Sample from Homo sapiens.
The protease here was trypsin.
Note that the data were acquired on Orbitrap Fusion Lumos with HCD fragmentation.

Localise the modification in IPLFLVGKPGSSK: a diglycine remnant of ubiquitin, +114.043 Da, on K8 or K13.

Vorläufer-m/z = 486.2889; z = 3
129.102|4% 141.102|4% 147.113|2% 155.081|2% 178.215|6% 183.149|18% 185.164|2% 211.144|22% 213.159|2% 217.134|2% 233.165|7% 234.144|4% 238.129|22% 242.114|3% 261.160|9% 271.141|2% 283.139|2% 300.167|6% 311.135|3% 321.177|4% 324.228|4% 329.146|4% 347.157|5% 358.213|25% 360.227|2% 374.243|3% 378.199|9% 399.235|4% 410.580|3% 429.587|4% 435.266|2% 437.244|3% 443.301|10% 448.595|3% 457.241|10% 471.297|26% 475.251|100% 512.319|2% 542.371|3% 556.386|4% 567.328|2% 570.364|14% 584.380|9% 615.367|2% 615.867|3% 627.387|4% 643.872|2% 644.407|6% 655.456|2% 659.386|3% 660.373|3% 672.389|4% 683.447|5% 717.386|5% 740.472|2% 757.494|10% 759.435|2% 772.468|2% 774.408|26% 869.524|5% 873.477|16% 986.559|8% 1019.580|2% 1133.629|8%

The site is K8, and the peptide is written IPLFLVGK(+114.04)PGSSK. Supporting ion data: y5^2 at 238.129, y4 at 378.199 and y5 at 475.251. Fit: K8, not K13.

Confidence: 99%
What each peak is: y1-18 = 129.102; y1 = 147.113; internal PG = 155.081; a2 = 183.149; internal LV-28 = 185.164; b2 = 211.144; internal LV = 213.159; internal LF-28 = 233.165; y2 = 234.144; y5^2 = 238.129; internal PGS = 242.114; internal LF = 261.160; internal GK(+114.04) = 300.167; y3 = 321.177; b3 = 324.228; internal PGSS = 329.146; internal PLF = 358.213; internal FLV = 360.227; internal LFL = 374.243; y4 = 378.199; internal VGK(+114.04) = 399.235; y8^2 = 437.244; a4 = 443.301; y12^3 = 448.595; y5-18 = 457.241; b4 = 471.297; y5 = 475.251; internal LVGK(+114.04) = 512.319; a5 = 556.386; internal PLFLV = 570.364; b5 = 584.380; internal PLFLVG = 627.387; a6 = 655.456; y12^2 = 672.389; b6 = 683.447; y6 = 717.386; b7 = 740.472; y7 = 774.408; y8 = 873.477; y9 = 986.559; y10 = 1133.629